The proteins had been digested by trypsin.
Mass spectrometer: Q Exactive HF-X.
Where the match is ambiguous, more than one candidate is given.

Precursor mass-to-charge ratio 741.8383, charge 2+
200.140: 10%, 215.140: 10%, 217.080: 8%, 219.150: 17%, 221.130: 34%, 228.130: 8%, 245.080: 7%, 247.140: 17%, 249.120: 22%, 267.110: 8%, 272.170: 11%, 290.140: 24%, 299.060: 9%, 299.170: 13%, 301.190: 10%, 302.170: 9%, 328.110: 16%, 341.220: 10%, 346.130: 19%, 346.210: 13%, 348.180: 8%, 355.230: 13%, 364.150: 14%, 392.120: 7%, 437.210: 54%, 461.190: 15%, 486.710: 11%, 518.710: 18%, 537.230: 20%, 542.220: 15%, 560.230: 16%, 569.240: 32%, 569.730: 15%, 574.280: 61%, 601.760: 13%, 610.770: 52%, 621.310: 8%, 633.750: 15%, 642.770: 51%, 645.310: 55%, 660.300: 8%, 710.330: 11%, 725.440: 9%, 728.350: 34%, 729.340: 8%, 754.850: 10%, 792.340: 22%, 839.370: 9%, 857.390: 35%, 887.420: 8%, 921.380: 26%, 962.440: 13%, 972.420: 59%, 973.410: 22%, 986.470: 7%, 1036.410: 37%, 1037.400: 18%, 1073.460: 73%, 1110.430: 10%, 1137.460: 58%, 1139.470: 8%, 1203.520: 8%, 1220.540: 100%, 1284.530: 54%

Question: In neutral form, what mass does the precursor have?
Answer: 1481.662 Da, obtained as 2 × (m/z − 1.00728).

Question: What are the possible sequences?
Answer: VVFTDEM[Oxidation]AHFDR [firm]

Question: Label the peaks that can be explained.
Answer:
m/z 346.210: b3
m/z 364.150: FTD internal
m/z 437.210: y3
m/z 461.190: y7(2+)
m/z 486.710: y8-CH4SO(2+)
m/z 518.710: y8(2+)
m/z 560.230: y9-H2O(2+)
m/z 569.240: y9(2+)
m/z 574.280: y4
m/z 610.770: y10-CH4SO(2+)
m/z 642.770: y10(2+)
m/z 645.310: y5
m/z 728.350: y6-CH4SO
m/z 792.340: y6
m/z 857.390: y7-CH4SO
m/z 921.380: y7
m/z 972.420: y8-CH4SO
m/z 1036.410: y8
m/z 1073.460: y9-CH4SO
m/z 1137.460: y9
m/z 1284.530: y10

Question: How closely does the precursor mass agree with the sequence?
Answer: The error is +0.8 ppm relative to the theoretical m/z of 741.8377.

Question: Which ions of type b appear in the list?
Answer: b3.

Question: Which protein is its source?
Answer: Catalase (Cat, P04762), residues 55 to 66 (not unique: other genes encoding it, 1).

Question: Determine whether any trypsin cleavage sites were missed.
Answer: Zero.